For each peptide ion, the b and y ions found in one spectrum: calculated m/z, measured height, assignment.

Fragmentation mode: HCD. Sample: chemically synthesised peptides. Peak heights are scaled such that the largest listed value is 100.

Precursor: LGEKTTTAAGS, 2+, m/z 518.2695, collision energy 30
106.0499	38	y1
163.0713	93	y2
171.1128	10	b2
234.1084	23	y3
401.7189	13	b8++
437.2375	11	b9++
731.3934	26	b7
802.4305	100	b8
873.4677	70	b9
922.4476	23	y10
930.4891	11	b10

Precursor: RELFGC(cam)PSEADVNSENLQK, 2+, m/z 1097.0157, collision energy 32
147.1128	15	y1
275.1714	27	y2
286.1510	13	b2
388.2554	31	y3
399.2350	12	b3
502.2984	31	y4
546.3035	12	b4
603.3250	14	b5
631.7772	15	b11++
718.3730	16	y6
738.3328	14	b13++
763.3556	69	b6
832.4159	16	y7
903.3916	12	b16++
931.4843	19	y8
947.4404	10	b8
959.9336	13	b17++
1076.4829	32	b9
1147.5200	33	b10
1262.5470	100	b11
1361.6155	46	b12
1430.6758	13	y13
1475.6583	25	b13
1562.6904	10	b14
1691.7330	30	b15
1805.7759	26	b16
1918.8600	17	b17

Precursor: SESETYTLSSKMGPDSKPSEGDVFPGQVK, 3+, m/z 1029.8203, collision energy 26
217.0819	20	b2
246.1812	10	y2
304.1139	20	b3
528.3140	60	y5
534.2042	10	b5
630.3170	40	y12++
675.3824	10	y6
737.8804	50	y14++
872.4310	20	y17++
911.3993	10	b8
937.9513	20	y18++
1001.9988	10	y19++
1045.5148	20	y20++
1089.0308	60	y21++
1145.5729	20	y22++
1196.0967	50	y23++
1259.6266	100	y12
1277.6283	30	y24++
1280.5734	10	b24++
1328.1522	20	y25++
1344.5988	10	b12
1421.6398	10	b27++
1436.1895	20	y27++
1613.7000	30	b15

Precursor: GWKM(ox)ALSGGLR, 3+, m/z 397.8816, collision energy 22
175.1190	2	y1
244.1080	7	b2
245.1426	10	y5++
288.2030	1	y2
295.6414	4	b5++
345.2245	8	y3
352.1834	6	b6++
395.6995	4	b7++
402.2459	32	y4
474.7684	22	y9++
489.2780	100	y5
519.2384	1	b4
590.2755	18	b5
602.3621	3	y6
703.3596	4	b6

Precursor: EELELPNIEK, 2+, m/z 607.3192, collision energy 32
147.1128	5	y1
259.0925	25	b2
276.1554	6	y2
300.6712	3	y5++
372.1765	6	b3
389.2395	7	y3
501.2191	4	b4
503.2824	5	y4
600.3351	100	y5
713.4192	44	y6
842.4618	33	y7
955.5459	24	y8

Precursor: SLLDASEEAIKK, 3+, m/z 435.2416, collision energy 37
147.1128	33	y1
201.1234	100	b2
275.2078	63	y2
388.2918	22	y3
402.7267	11	y7++
429.2344	4	b4
438.2453	4	y8++
459.3289	30	y4
495.7588	7	y9++
588.3715	26	y5
717.4141	22	y6
804.4462	52	y7
875.4833	30	y8
990.5102	33	y9

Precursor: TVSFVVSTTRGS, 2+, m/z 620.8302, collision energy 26
201.1234	53	b2
288.1554	18	b3
319.1725	4	y3
403.7220	2	y8++
420.2201	8	y4
435.2238	14	b4
477.2562	1	y9++
520.7722	3	y10++
521.2678	19	y5
534.2922	15	b5
539.7982	2	b10++
608.2998	74	y6
633.3607	3	b6
707.3682	100	y7
806.4366	44	y8
953.5051	19	y9
1040.5371	91	y10
1078.5891	1	b10